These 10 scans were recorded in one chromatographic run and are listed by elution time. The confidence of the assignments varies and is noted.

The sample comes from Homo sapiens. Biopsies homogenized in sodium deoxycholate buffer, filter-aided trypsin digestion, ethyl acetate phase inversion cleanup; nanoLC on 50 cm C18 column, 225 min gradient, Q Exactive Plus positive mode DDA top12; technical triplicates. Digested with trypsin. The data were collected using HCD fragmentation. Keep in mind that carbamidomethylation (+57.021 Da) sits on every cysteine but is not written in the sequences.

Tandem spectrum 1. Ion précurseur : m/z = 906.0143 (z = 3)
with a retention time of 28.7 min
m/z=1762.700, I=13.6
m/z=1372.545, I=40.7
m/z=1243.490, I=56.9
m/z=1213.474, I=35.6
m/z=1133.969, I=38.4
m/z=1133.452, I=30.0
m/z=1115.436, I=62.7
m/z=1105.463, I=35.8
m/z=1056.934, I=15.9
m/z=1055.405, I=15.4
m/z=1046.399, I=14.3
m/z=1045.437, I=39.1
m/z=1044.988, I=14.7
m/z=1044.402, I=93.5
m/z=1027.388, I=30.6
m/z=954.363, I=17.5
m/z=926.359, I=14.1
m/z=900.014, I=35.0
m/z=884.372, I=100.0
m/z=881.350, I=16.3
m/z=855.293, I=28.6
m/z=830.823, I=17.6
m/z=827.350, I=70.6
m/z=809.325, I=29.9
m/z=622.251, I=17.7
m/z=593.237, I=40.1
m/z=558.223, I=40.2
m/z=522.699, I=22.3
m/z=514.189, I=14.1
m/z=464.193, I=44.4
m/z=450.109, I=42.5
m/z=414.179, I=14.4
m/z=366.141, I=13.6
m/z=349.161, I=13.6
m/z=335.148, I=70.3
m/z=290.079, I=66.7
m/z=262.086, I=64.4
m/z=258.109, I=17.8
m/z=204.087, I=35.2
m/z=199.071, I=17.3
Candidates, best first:
- CECGPGGHVTCQEGAACGPHEECR picked at isotope +1	strong, 90%
Calculated mass: 2714.0149 Da | Share of listed intensity explained: 83% | Backbone bonds with an ion: 14 of 23
Fragment annotation:
y2 335.15
y3 464.19
y4 593.24
y6 827.35
y6++ 414.18
y7 884.37
y8 1044.40
y8++ 522.70
y9 1115.44
y9++ 558.22
y11 1243.49
y11++ 622.25
y12 1372.55
y14++ 830.82
y15++ 881.35
y21++ 1133.45
y22++ 1213.47
b2 290.08
b3 450.11
b8 855.29
b9 954.36
b10 1055.41
y6-H2O 809.33
y8-NH3 1027.39
y8-NH3++ 514.19
a2 262.09
a9 926.36
p-NH3+++ 900.01
internal-QE 258.11
internal-PGGH 349.16

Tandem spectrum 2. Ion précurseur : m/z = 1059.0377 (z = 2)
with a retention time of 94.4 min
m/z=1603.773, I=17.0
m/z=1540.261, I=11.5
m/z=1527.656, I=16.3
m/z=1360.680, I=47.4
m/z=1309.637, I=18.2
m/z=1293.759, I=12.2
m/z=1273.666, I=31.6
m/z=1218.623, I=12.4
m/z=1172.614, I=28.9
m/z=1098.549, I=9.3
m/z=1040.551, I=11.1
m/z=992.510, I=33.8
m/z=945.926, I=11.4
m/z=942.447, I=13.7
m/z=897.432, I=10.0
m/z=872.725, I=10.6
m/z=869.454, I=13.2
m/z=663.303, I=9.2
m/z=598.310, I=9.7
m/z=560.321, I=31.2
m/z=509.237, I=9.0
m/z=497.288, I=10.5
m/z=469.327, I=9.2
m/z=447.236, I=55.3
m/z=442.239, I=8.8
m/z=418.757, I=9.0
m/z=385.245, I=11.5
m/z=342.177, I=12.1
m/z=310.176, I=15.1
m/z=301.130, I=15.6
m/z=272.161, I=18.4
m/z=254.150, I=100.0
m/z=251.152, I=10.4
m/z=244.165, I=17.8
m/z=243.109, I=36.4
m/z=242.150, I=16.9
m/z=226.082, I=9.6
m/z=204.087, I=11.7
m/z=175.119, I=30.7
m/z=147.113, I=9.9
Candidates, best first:
- ASLLQNESTNEQLQIHYK picked at isotope +1	strong, 90%
Calculated mass: 2115.0596 Da | Share of listed intensity explained: 61% | Backbone bonds with an ion: 10 of 17
Fragment annotation:
y1 147.11
y2 310.18
y3 447.24
y4 560.32
y9 1172.61
y10 1273.67
y11 1360.68
y13 1603.77
b3 272.16
b4 385.25
y8-H2O 1040.55
b3-H2O 254.15
a3 244.17
internal-LQ 242.15
internal-QN 243.11
internal-IH 251.15
internal-HY 301.13

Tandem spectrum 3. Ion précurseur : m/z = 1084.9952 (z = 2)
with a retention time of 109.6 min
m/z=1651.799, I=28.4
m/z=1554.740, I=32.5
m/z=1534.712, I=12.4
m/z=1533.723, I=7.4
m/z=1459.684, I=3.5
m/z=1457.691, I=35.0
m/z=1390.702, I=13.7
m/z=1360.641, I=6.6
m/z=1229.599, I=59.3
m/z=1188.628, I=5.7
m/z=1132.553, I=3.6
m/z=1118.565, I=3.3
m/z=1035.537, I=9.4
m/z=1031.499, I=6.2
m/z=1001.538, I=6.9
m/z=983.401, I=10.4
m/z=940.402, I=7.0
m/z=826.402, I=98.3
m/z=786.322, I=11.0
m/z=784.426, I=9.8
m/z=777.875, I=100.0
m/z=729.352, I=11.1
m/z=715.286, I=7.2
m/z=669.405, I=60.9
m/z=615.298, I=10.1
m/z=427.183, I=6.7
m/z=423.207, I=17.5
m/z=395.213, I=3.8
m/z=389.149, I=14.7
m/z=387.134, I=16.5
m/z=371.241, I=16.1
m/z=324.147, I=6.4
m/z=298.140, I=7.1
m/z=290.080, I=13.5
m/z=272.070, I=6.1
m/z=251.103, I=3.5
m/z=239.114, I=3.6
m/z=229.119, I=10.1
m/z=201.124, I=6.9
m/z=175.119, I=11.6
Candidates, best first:
- VECEPPPMPTCSN[+0.9840]GLQPVR	very strong, 99%
Calculated mass: 2167.9700 Da | Share of listed intensity explained: 83% | Backbone bonds with an ion: 13 of 18
Fragment annotation:
y1 175.12
y3 371.24
y6 669.41
y7 784.43
y9 1031.50
y10 1132.55
y11 1229.60
y11++ 615.30
y12 1360.64
y13 1457.69
y13++ 729.35
y14 1554.74
y14++ 777.88
y15 1651.80
y15++ 826.40
b2 229.12
b3 389.15
b8 940.40
a2 201.12
internal-EC-H2O 272.07
internal-EC 290.08
internal-CEP 387.13
internal-PPPM 423.21

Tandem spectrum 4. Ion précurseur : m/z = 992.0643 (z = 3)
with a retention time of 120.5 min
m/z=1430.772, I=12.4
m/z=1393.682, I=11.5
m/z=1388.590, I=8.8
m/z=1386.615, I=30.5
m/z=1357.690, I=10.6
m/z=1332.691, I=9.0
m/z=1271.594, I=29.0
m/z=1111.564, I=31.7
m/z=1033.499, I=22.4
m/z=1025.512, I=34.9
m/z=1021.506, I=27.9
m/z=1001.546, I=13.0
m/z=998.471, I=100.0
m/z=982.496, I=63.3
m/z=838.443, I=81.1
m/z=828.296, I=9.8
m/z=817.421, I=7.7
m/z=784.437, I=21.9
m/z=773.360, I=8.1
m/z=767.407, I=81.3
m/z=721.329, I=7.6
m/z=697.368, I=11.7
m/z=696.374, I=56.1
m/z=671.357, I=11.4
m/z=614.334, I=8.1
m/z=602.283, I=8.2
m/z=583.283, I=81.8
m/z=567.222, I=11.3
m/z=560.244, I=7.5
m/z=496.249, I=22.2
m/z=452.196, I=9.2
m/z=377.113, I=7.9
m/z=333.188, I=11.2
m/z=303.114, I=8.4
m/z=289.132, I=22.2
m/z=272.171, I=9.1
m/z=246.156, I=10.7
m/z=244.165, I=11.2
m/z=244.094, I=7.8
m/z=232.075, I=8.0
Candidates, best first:
- CKYDTCNCQNNEDCLCAALSSYAR picked at isotope +1	strong, 90%
Calculated mass: 2972.1616 Da | Share of listed intensity explained: 64% | Backbone bonds with an ion: 14 of 23
Fragment annotation:
y2 246.16
y4 496.25
y5 583.28
y6 696.37
y7 767.41
y8 838.44
y9 998.47
y10 1111.56
y11 1271.59
y12 1386.62
b2 289.13
b3 452.20
b4 567.22
b6 828.30
internal-CA 232.08
internal-NE 244.09
internal-CAA 303.11
internal-DTC 377.11

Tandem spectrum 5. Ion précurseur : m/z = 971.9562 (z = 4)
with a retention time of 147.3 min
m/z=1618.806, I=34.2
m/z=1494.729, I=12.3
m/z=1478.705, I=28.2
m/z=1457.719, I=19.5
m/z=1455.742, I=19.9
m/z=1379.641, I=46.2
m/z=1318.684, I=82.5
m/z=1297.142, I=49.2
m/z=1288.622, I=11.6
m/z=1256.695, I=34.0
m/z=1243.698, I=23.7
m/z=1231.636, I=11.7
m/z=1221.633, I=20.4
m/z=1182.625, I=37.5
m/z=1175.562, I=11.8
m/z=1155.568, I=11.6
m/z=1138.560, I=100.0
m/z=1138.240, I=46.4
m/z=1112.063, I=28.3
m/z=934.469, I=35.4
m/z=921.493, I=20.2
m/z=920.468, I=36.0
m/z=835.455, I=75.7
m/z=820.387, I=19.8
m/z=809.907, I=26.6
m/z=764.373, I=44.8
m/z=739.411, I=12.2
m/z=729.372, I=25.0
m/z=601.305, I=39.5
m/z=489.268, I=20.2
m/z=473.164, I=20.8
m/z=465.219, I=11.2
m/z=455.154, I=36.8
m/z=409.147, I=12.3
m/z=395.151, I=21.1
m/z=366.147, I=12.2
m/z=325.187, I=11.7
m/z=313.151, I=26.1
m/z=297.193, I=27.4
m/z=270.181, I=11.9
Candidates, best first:
- GGDGGEPSQLPHCPSVSPSAQPWTHPGQSQLFADLSR	weak, 60%
Fragment annotation:
y11 1221.63
y12 1318.68
y13 1455.74
y16++ 920.47
y20++ 1112.06
y21++ 1155.57
y24++ 1297.14
y31+++ 1138.24
b6 473.16
y24-NH3++ 1288.62
b6-H2O 455.15
internal-PSQ 313.15
internal-PHC 395.15

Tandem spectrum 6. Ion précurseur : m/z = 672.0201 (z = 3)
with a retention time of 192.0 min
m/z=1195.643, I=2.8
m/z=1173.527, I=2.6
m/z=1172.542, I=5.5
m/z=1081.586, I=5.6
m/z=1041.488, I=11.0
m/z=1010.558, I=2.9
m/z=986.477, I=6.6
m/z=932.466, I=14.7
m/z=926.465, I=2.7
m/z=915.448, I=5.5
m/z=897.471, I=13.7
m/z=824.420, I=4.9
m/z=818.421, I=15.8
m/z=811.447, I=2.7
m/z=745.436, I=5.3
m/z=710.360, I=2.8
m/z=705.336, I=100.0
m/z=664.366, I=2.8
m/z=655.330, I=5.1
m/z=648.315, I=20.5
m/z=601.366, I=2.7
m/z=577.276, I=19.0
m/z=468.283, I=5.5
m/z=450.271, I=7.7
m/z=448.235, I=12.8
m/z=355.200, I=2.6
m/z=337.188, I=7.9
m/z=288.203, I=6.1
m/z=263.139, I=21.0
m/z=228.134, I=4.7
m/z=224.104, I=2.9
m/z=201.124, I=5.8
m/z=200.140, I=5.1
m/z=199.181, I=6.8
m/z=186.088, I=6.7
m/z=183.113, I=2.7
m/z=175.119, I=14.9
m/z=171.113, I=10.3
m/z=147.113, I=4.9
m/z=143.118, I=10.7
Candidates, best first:
- IGPSILNSDLANLGAECLR picked at isotope +1	strong, 90%
Calculated mass: 2012.0361 Da | Share of listed intensity explained: 79% | Backbone bonds with an ion: 13 of 18
Fragment annotation:
y1 175.12
y2 288.20
y3 448.24
y4 577.28
y5 648.32
y6 705.34
y7 818.42
y8 932.47
b2 171.11
b4 355.20
b5 468.28
b9 897.47
b10 1010.56
b11 1081.59
b12 1195.64
y8-NH3 915.45
y9-NH3 986.48
b4-H2O 337.19
b5-H2O 450.27
a2 143.12
internal-SI-H2O 183.11
internal-AN 186.09
internal-LN-CO 200.14
internal-SI 201.12
internal-LN 228.13

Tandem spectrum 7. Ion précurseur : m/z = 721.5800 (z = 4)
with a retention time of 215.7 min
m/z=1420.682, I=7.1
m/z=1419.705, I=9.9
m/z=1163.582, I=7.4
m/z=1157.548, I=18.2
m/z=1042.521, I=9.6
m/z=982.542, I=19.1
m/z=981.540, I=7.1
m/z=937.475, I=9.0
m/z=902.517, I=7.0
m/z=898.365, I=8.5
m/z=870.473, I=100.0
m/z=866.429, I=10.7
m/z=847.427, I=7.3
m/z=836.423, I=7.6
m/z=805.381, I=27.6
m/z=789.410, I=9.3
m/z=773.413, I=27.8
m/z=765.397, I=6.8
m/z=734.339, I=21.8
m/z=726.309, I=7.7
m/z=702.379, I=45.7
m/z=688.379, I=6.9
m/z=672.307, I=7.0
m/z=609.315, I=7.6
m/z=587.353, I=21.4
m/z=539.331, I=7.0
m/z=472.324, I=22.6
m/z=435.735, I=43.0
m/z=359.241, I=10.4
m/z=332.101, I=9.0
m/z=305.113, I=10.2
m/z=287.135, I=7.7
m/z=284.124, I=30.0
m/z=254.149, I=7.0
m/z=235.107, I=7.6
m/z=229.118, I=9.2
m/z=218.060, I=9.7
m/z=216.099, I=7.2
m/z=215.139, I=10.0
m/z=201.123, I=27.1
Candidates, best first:
- VPSSYAEALCGLCGNFN[+0.9840]GDPADDLALR	strong, 90%
Calculated mass: 2882.2851 Da | Share of listed intensity explained: 69% | Backbone bonds with an ion: 10 of 26
Fragment annotation:
y3 359.24
y4 472.32
y5 587.35
y6 702.38
y7 773.41
y8 870.47
y8++ 435.74
y10 1042.52
y11 1157.55
b7 734.34
b8 805.38
internal-DL-CO 201.12
internal-CG 218.06
internal-DL 229.12
internal-YA 235.11
internal-DPA 284.12
internal-CGN 332.10

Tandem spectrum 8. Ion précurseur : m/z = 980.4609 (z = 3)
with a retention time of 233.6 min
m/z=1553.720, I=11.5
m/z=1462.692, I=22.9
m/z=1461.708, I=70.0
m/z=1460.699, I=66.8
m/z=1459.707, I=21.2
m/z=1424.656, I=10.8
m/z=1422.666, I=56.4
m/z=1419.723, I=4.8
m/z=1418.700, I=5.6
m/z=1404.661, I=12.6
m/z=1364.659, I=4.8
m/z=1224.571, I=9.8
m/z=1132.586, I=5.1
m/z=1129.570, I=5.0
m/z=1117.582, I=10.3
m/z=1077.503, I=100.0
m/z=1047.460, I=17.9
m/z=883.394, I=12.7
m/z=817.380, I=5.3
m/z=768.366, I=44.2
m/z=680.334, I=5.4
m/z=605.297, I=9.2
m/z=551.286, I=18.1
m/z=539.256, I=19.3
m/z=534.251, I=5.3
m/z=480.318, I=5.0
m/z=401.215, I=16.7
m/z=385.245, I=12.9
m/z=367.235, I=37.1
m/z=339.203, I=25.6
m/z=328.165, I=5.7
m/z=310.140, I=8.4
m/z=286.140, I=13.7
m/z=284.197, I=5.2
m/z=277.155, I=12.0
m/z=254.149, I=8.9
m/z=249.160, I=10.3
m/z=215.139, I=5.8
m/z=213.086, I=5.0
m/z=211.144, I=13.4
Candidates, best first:
- YLGDASVEPDPLQMPTFPPDYGFPER picked at isotope +1	strong, 90%
Calculated mass: 2937.3531 Da | Share of listed intensity explained: 57% | Backbone bonds with an ion: 10 of 25
Fragment annotation:
y3 401.22
y5 605.30
y6 768.37
y7 883.39
y9 1077.50
y9++ 539.26
y10 1224.57
y12 1422.67
y13 1553.72
b2 277.16
b10 1047.46
y12-H2O 1404.66
b8-H2O 817.38
a2 249.16
internal-PL 211.14
internal-PD 213.09
internal-LGD 286.14
internal-PDP 310.14
internal-PLQ 339.20
internal-PDPLQ 551.29

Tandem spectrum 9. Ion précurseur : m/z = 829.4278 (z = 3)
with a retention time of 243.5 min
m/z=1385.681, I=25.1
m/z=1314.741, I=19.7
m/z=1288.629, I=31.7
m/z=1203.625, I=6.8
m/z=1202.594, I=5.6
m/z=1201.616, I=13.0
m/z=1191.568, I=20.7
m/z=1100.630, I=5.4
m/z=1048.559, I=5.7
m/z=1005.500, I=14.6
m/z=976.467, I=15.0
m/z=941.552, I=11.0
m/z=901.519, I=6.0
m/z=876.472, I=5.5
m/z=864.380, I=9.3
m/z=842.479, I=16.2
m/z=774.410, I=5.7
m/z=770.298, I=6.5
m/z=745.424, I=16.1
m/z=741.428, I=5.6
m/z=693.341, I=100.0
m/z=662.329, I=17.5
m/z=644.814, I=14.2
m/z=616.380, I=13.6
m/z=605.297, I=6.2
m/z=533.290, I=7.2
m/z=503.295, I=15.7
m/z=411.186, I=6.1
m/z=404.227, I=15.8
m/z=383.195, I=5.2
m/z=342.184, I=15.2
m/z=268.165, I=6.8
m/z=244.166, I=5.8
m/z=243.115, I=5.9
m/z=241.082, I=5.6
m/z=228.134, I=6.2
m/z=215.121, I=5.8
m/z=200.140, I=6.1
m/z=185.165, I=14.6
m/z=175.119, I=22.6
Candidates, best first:
- EEAVQFLLGLPPGEEMELVTQR picked at isotope +1	strong, 90%
Calculated mass: 2484.2570 Da | Share of listed intensity explained: 60% | Backbone bonds with an ion: 10 of 21
Fragment annotation:
y1 175.12
y3 404.23
y4 503.30
y5 616.38
y6 745.42
y7 876.47
y8 1005.50
y10 1191.57
y11 1288.63
y11++ 644.81
y12 1385.68
y12++ 693.34
b2-H2O 241.08
b4-H2O 411.19
internal-VQ-CO 200.14
internal-VQ 228.13
internal-GLP 268.17

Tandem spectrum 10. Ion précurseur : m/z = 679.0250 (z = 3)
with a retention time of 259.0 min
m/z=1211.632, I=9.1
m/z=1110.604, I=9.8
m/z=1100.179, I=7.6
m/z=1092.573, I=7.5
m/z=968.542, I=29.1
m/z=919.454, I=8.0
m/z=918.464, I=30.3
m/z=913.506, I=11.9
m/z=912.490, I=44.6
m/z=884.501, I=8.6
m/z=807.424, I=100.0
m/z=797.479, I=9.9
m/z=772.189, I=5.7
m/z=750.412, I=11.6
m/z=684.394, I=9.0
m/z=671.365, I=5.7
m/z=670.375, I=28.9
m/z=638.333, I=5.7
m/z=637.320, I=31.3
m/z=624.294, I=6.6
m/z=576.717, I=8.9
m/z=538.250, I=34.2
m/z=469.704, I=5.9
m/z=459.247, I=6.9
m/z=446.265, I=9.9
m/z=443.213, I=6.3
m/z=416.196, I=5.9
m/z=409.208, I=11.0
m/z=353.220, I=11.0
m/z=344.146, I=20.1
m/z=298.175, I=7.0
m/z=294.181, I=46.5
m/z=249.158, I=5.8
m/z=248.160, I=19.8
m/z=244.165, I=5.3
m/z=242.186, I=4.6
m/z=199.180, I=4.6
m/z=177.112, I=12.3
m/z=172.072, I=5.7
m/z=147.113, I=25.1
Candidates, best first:
- LKLEAELGNMQGLVEDFK picked at isotope +1	strong, 90%
Calculated mass: 2033.0503 Da | Share of listed intensity explained: 60% | Backbone bonds with an ion: 11 of 17
Fragment annotation:
y1 147.11
y2 294.18
y3 409.21
y4 538.25
y5 637.32
y6 750.41
y7 807.42
b2 242.19
b6 684.39
b7 797.48
b9 968.54
y8-NH3 918.46
internal-GN 172.07
internal-VED 344.15
internal-LGNM 416.20
internal-LEAE 443.21